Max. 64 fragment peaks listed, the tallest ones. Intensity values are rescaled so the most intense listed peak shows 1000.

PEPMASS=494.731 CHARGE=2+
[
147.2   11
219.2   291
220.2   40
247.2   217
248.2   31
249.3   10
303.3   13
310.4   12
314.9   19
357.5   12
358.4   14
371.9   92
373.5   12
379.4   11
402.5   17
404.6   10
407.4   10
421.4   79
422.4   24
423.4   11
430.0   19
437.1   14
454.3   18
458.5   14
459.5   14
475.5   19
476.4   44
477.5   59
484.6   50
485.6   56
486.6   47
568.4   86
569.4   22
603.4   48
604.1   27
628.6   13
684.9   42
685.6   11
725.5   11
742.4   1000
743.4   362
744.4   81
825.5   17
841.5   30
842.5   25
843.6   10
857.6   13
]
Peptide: FVC(pam)NSGYK
Confidence: highly likely, 90%
Mods: propionamide on C3 | Calculated mass: 987.4484 Da | Explained intensity: 68% | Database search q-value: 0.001 | Protein match: Complement factor H (CFH, P08603) | Protein's organism: Homo sapiens | Observed mass: 987.447 Da
Marked peaks: 742.4 (y6); 743.4 (y6+i); 219.2 (a2); 247.2 (b2); 371.9 (y6^2); 568.4 (y5); 841.5 (y7); 569.4 (y5+i)

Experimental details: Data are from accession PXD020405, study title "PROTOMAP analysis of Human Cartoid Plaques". Origin (species): Homo sapiens. Recorded for this sample: material: carotid atherosclerotic plaque tissue; clinical group: carotid atherosclerosis; method: SDS-PAGE in-gel tryptic digest, label-free LC-MS/MS; fraction: gel band 3. Peptides were produced with trypsin as the protease. Fragmentation method: CID. Fragments were measured at unit resolution, so match them within 0.5 m/z.